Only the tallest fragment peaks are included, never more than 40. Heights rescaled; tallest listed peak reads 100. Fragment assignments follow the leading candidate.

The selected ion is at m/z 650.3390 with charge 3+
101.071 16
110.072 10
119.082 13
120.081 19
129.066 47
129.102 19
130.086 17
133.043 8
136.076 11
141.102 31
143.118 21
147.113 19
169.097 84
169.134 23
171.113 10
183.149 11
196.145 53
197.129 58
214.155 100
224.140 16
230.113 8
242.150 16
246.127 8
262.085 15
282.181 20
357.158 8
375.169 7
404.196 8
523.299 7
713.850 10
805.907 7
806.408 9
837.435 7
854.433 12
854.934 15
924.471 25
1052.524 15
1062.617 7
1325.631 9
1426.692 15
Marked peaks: y1 147.11, y4 523.30, y6 837.44, y7 924.47, y8 1052.52, y10 1325.63, y11++ 713.85, y13++ 805.91, y14++ 854.43, b2 242.15, b12 1426.69, y1-H2O 129.10, y1-NH3 130.09, b2-H2O 224.14, a1 101.07, a2 214.16, int. IPA 282.18, int. ITC[Carbamidomethyl]-H2O 357.16, int. ITC[Carbamidomethyl] 375.17, imm. C(cam) 133.04, imm. Y 136.08, y13++ 13C 806.41, y14++ 13C 854.93
Candidates, best first:
- QIPAITC[Carbamidomethyl]IQSQWRGYK 99%
Mass error: -1.9 ppm | Bond coverage: 9 of 15 | Source protein: Ras GTPase-activating-like protein IQGAP1 (Iqgap1, Q9JKF1) | Taxon: Mus musculus | Observed mass: 1947.995 Da

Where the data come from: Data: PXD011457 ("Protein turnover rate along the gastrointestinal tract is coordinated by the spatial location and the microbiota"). The sample was sourced from Mus musculus. The study measures protein turnover and expression of intestinal epithelial cell proteins in mice by in vivo stable isotope labelling over time. Five intestinal segments are compared, and germ-free mice are compared with conventionally raised mice. Sample conditions: fraction: SAX fraction pH 11. Cleaved with trypsin. The fragments were produced by HCD.